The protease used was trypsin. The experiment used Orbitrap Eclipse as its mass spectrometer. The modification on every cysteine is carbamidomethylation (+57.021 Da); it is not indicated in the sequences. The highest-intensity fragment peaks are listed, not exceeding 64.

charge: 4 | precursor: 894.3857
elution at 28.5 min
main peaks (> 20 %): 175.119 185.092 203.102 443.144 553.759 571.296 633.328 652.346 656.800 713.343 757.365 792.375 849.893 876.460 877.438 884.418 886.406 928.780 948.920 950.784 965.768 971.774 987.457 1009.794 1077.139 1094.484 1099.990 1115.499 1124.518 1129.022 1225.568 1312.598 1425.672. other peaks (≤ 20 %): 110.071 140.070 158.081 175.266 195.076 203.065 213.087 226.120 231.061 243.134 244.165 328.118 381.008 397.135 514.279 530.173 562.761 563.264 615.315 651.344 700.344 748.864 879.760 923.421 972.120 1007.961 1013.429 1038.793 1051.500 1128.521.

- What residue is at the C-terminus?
  Arginine (R).

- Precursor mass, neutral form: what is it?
  Neutral mass: 3573.514 Da; formula: (m/z − 1.00728) × 4.

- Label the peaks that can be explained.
  987.457 y9, 1312.598 y12, 757.365 y7, 571.296 y5, 886.406 y8, 1225.568 y11, 1124.518 y10, 656.800 y12++, 1129.022 y22++ 13C, 175.119 y1, 1115.499 y31+++, 792.375 y15++, 185.092 int PS, 1099.990 y21++, 713.343 y13++, 443.144 b4-H2O, 928.780 y26+++, 884.418 y17-H2O++, 1009.794 y28+++, 971.774 y27+++, 1077.139 y30+++, 553.759 y10-H2O++, 849.893 y16++, 948.920 y18-NH3++, 203.102 a2, 1425.672 y13, 879.760 y25+++, 700.344 y6, 213.087 b2-H2O, 110.071 H immonium, 1051.500 y20++, 1007.961 y19++, 1128.521 y22++, 530.173 b5-H2O, 1038.793 y29+++, 563.264 y10++ 13C, 562.761 y10++, 748.864 y14++, 231.061 int DD, 226.120 int PQ, 514.279 y4, 328.118 b3-H2O

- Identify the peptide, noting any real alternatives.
  ETDDSNEM(ox)RPQGPSTQSDSALSTHTEGEGPQNR (confidence 0.99)